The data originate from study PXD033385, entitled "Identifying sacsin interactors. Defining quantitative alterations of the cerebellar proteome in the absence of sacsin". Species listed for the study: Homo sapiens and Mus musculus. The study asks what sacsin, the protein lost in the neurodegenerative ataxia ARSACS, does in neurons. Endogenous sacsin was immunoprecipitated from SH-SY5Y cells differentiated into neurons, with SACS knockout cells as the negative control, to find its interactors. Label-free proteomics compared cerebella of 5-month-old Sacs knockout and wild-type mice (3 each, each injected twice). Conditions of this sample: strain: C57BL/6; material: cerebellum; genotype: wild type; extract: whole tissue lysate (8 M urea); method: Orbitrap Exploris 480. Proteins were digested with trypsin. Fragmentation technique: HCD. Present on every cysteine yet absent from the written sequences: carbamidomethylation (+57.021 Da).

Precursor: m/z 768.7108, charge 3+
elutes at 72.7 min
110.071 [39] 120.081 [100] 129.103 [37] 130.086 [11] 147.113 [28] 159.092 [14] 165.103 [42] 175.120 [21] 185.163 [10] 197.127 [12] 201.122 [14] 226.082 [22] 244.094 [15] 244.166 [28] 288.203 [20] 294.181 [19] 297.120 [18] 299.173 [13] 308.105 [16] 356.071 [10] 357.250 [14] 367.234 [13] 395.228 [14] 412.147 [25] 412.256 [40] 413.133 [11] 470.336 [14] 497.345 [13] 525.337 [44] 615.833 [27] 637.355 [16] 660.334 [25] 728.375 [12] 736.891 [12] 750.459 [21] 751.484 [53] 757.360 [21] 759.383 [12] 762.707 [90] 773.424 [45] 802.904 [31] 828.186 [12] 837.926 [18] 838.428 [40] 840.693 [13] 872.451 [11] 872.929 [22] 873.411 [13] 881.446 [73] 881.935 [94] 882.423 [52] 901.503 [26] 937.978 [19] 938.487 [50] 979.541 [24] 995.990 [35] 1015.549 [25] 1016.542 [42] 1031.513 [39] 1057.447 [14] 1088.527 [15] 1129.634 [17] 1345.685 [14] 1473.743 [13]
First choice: QNADISAMQDTIN[Deamidated]KLENELR - 98%
Elemental formula: C94H158N28O37S | Monoisotopic mass: 2303.1063 Da | Share of listed intensity explained: 47% | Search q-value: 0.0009 | Observed mass: 2303.111 Da | Order taken from the database: E16-E18
Peak labels:
| m/z | ion |
|---|---|
| 175.120 | y1 |
| 288.203 | y2 |
| 660.334 | y5 |
| 773.424 | y6 |
| 901.503 | y7 |
| 1016.542 | y8 |
| 1129.634 | y9 |
| 615.833 | y10²⁺ |
| 1345.685 | y11 |
| 1473.743 | y12 |
| 802.904 | y13²⁺ |
| 838.428 | y14²⁺ |
| 881.935 | y15²⁺ |
| 938.487 | y16²⁺ |
| 995.990 | y17²⁺ |
| 1031.513 | y18²⁺ |
| 1088.527 | y19²⁺ |
| 728.375 | y12-H2O²⁺ |
| 872.929 | y15-H2O²⁺ |
| 873.411 | y15-NH3²⁺ |
| 226.082 | b2-NH3 |
| 297.120 | b3-NH3 |
| 412.147 | b4-NH3 |
| 757.360 | b14-H2O²⁺ |
| 762.707 | p-H2O³⁺ |
| 201.122 | int. IS |
| 244.094 | int. QD |